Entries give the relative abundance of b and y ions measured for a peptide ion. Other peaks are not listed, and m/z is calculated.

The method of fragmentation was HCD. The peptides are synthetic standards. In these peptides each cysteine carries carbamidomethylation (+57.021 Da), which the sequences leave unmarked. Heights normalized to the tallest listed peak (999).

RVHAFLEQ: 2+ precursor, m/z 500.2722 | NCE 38
(147.076 : 589) "y1+"
(232.640 : 300) "b4++"
(256.177 : 40) "b2+"
(276.119 : 40) "y2+"
(306.174 : 300) "b5++"
(362.716 : 50) "b6++"
(393.236 : 270) "b3+"
(464.273 : 699) "b4+"
(611.341 : 999) "b5+"
(724.425 : 310) "b6+"
(853.468 : 260) "b7+"

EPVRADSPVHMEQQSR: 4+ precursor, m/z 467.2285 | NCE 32
(175.119 : 150) "y1+"
(262.151 : 270) "y2+"
(277.158 : 20) "b5++"
(371.182 : 60) "y9+++"
(390.210 : 260) "y3+"
(458.209 : 999) "y7++"
(507.743 : 150) "y8++"
(514.248 : 799) "y13+++"
(518.268 : 310) "y4+"
(547.271 : 220) "y14+++"
(556.269 : 460) "y9++"
(579.621 : 70) "y15+++"
(599.785 : 380) "y10++"
(647.311 : 490) "y5+"
(657.299 : 100) "y11++"
(692.817 : 50) "y12++"
(778.351 : 799) "y6+"
(915.410 : 430) "y7+"
(1014.479 : 80) "y8+"

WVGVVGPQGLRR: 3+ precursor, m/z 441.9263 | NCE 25
(175.119 : 10) "y1+"
(286.155 : 50) "b2+"
(343.176 : 10) "b3+"
(392.233 : 50) "y7++"
(441.767 : 150) "y8++"
(491.301 : 80) "y9++"
(519.812 : 999) "y10++"
(569.346 : 240) "y11++"

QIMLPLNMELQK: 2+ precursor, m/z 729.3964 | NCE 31
(147.113 : 30) "y1+"
(242.150 : 230) "b2+"
(275.171 : 20) "y2+"
(373.190 : 190) "b3+"
(388.255 : 50) "y3+"
(486.274 : 40) "b4+"
(486.763 : 170) "y8++"
(517.298 : 40) "y4+"
(543.305 : 30) "y9++"
(648.339 : 70) "y5+"
(762.381 : 90) "y6+"
(875.466 : 40) "y7+"
(972.518 : 999) "y8+"
(1085.602 : 160) "y9+"
(1216.643 : 260) "y10+"

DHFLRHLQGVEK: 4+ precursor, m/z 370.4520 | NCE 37
(147.113 : 330) "y1+"
(253.093 : 999) "b2+"
(269.473 : 50) "b6+++"
(276.155 : 250) "y2+"
(307.168 : 20) "b7+++"
(335.177 : 170) "b5++"
(349.854 : 20) "b8+++"
(375.224 : 50) "y3+"
(400.162 : 370) "b3+"
(403.706 : 280) "b6++"
(432.245 : 180) "y4+"
(460.248 : 60) "b7++"
(513.246 : 80) "b4+"
(524.278 : 40) "b8++"
(552.789 : 20) "b9++"
(560.304 : 20) "y5+"
(669.347 : 340) "b5+"
(806.406 : 160) "b6+"
(919.490 : 20) "b7+"

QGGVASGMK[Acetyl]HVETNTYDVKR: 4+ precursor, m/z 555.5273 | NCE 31
(175.119 : 230) "y1+"
(186.087 : 90) "b2+"
(201.645 : 180) "y3++"
(259.158 : 60) "y4++"
(303.214 : 170) "y2+"
(340.690 : 80) "y5++"
(391.214 : 150) "y6++"
(402.282 : 300) "y3+"
(448.235 : 50) "y7++"
(498.759 : 70) "y8++"
(517.309 : 999) "y4+"
(554.947 : 190) "y13+++"
(573.954 : 420) "y14+++"
(602.965 : 649) "y15+++"
(612.815 : 170) "y10++"
(626.644 : 430) "y16+++"
(680.373 : 549) "y5+"
(681.344 : 430) "y11++"
(766.397 : 240) "y12++"
(781.420 : 330) "y6+"
(860.428 : 340) "y14++"
(895.463 : 180) "y7+"
(903.944 : 330) "y15++"
(939.462 : 200) "y16++"
(996.511 : 190) "y8+"
(1125.553 : 200) "y9+"

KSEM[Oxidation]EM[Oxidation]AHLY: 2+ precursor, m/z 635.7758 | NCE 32
(182.081 : 90) "y1+"
(216.134 : 80) "b2+"
(295.165 : 240) "y2+"
(311.131 : 10) "b5++"
(345.177 : 40) "b3+"
(384.649 : 60) "b6++"
(432.224 : 190) "y3+"
(463.691 : 20) "y7++"
(488.697 : 999) "b8++"
(492.212 : 20) "b4+"
(503.261 : 60) "y4+"
(545.239 : 190) "b9++"
(621.255 : 50) "b5+"
(650.297 : 40) "y5+"
(768.290 : 70) "b6+"
(779.339 : 60) "y6+"
(839.327 : 380) "b7+"
(926.375 : 40) "y7+"
(976.386 : 180) "b8+"
(1055.417 : 50) "y8+"
(1142.449 : 110) "y9+"

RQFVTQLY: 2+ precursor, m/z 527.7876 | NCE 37
(182.081 : 500) "y1+"
(266.156 : 20) "b4++"
(285.167 : 80) "b2+"
(295.165 : 140) "y2+"
(316.679 : 80) "b5++"
(380.709 : 10) "b6++"
(432.235 : 290) "b3+"
(437.251 : 20) "b7++"
(531.304 : 370) "b4+"
(632.352 : 280) "b5+"
(760.410 : 999) "b6+"
(873.494 : 130) "b7+"

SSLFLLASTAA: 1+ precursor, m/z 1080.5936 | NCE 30
(288.155 : 449) "b3+"
(435.224 : 968) "b4+"
(533.293 : 82) "y6+"
(548.308 : 999) "b5+"
(661.392 : 622) "b6+"
(732.429 : 550) "b7+"

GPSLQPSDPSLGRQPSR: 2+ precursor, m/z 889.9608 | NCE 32
(155.081 : 20) "b2+"
(175.119 : 70) "y1+"
(242.114 : 100) "b3+"
(355.198 : 70) "b4+"
(359.204 : 60) "y3+"
(483.256 : 190) "b5+"
(487.262 : 40) "y4+"
(499.281 : 999) "y9++"
(648.836 : 90) "y12++"
(700.385 : 10) "y6+"
(712.866 : 10) "y13++"
(769.408 : 30) "y14++"
(782.368 : 330) "b8+"
(812.924 : 20) "y15++"
(997.554 : 849) "y9+"
(1296.666 : 70) "y12+"
(1420.718 : 10) "b14+"

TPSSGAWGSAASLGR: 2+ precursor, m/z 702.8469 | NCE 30
(199.108 : 310) "b2+"
(232.140 : 130) "y2+"
(286.140 : 130) "b3+"
(432.257 : 200) "y4+"
(501.230 : 220) "b6+"
(503.294 : 170) "y5+"
(574.331 : 120) "y6+"
(603.797 : 90) "y13++"
(652.323 : 889) "y14++"
(661.363 : 220) "y7+"
(687.310 : 130) "b7+"
(718.384 : 999) "y8+"
(904.464 : 929) "y9+"
(975.501 : 270) "y10+"
(1032.522 : 500) "y11+"
(1119.554 : 330) "y12+"
(1206.586 : 500) "y13+"

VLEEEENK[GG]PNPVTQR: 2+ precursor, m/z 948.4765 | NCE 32
(175.119 : 80) "y1+"
(213.160 : 120) "b2+"
(303.178 : 70) "y2+"
(342.202 : 50) "b3+"
(404.225 : 190) "y3+"
(406.225 : 10) "y7++"
(471.245 : 40) "b4+"
(503.294 : 20) "y4+"
(527.294 : 10) "y8++"
(600.346 : 250) "y5+"
(713.358 : 10) "y11++"
(714.389 : 60) "y6+"
(729.330 : 30) "b6+"
(811.442 : 999) "y7+"
(842.400 : 20) "y13++"
(843.373 : 30) "b7+"
(898.942 : 10) "y14++"
(1053.580 : 130) "y8+"
(1085.511 : 80) "b8+"
(1167.623 : 140) "y9+"
(1296.666 : 120) "y10+"
(1425.708 : 70) "y11+"
(1554.751 : 30) "y12+"
(1683.793 : 30) "y13+"

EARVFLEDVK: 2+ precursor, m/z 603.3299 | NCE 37
(147.113 : 500) "y1+"
(246.181 : 420) "y2+"
(357.188 : 80) "b3+"
(361.208 : 50) "y3+"
(456.257 : 30) "b4+"
(490.251 : 20) "y4+"
(538.809 : 20) "y9++"
(603.335 : 250) "y5+"
(716.409 : 130) "b6+"
(750.403 : 20) "y6+"
(845.452 : 130) "b7+"
(960.479 : 999) "b8+"
(1059.547 : 40) "b9+"

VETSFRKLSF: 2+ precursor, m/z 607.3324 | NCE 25
(166.086 : 110) "y1+"
(229.118 : 559) "b2+"
(253.118 : 240) "y2+"
(330.166 : 110) "b3+"
(366.202 : 30) "y3+"
(417.198 : 20) "b4+"
(442.753 : 50) "y7++"
(481.277 : 450) "b8++"
(493.277 : 999) "y8++"
(494.297 : 50) "y4+"
(524.793 : 420) "b9++"
(557.798 : 549) "y9++"
(650.398 : 80) "y5+"
(720.367 : 50) "b6+"
(797.467 : 120) "y6+"
(848.462 : 140) "b7+"
(884.499 : 290) "y7+"
(961.547 : 200) "b8+"
(985.547 : 919) "y8+"
(1114.589 : 120) "y9+"